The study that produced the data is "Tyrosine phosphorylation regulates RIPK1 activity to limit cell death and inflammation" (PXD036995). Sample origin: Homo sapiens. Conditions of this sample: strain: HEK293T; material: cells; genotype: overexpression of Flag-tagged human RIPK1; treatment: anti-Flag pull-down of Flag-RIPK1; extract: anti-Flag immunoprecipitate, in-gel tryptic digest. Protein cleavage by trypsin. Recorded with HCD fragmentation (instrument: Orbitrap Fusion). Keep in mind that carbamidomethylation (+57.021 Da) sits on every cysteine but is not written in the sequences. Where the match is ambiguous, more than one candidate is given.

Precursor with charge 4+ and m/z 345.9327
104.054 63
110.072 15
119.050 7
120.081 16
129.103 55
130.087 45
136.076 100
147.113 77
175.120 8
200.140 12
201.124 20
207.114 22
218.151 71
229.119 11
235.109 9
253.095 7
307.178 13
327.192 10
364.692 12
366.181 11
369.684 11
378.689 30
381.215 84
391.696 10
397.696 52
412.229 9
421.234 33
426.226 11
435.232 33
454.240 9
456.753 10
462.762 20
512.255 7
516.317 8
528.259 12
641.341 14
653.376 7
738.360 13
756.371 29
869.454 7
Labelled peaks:
ion	m/z
immonium M	104.054
immonium H	110.072
immonium F	120.081
y1-H2O	129.103
y1-NH3	130.087
immonium Y	136.076
y1	147.113
y2-H2O	200.140
a2	201.124
internal YA-CO	207.114
y2	218.151
b2	229.119
internal YA	235.109
internal DH	253.095
b3	366.181
b6-H2O++	369.684
b6++	378.689
y3	381.215
b7-H2O++	426.226
b7++	435.232
y4	512.255
internal DHKF	528.259
b5	641.341
b6-H2O	738.360
b6	756.371
b7	869.454
Potential peptides: {"LDHKFDLMYAK": 0.99}
Mods: none | Elemental formula: C64H97N15O17S | Explained intensity: 79% | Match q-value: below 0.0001 | Stretches of unproven order: L1-D2, K4-F5